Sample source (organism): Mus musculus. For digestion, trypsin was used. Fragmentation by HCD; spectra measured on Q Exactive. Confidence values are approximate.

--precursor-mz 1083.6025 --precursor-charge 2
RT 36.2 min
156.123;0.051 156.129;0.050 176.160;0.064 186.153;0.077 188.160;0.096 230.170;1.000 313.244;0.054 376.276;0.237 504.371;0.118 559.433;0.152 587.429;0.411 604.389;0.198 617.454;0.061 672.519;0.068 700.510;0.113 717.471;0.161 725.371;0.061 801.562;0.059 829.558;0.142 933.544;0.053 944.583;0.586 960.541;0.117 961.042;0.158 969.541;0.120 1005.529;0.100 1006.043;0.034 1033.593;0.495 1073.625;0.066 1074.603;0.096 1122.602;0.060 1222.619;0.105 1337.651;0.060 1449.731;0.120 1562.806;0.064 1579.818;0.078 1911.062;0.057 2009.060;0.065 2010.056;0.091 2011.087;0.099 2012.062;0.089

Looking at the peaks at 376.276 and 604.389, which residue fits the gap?
Delta = 228.113; match: lysine (K) with succinylation (residue mass 228.111).

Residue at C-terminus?
K, lysine.

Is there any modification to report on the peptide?
Yes. To be listed: a TMT 6/10/11-plex tag on the N-terminus, a TMT 6/10/11-plex tag on K1, carbamidomethylation on C6, succinylation on K10 and a TMT 6/10/11-plex tag on K11.

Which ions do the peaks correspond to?
376.276 is y1, 604.389 is y2, 717.471 is y3, 933.544 is y5, 1222.619 is y7, 1337.651 is y8, 587.429 is b1, 700.510 is b2, 829.558 is b3, 944.583 is b4, 1073.625 is b5, 1449.731 is b8, 725.371 is b8(2+), 1562.806 is b9, 559.433 is a1, 672.519 is a2, 801.562 is a3, 1074.603 is parent-H2O(2+), 230.170 is intact tag

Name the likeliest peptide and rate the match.
[TMT6plex]-K[TMT6plex]LEDEC[Carbamidomethyl]SELK[Succinyl]K[TMT6plex] [90%]

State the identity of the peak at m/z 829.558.
mz=829.558; ion=b3; description=the first 3 residues (KLE), charge 1+

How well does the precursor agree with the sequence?
m/z (calc) = 1083.6002; error = +2.1 ppm.

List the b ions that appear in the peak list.
b1, b2, b3, b4, b5, b8 and b9.

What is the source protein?
Myosin-2 (Myh2, G3UW82), residues 949 to 959; the same sequence is also encoded elsewhere (other genes: 6).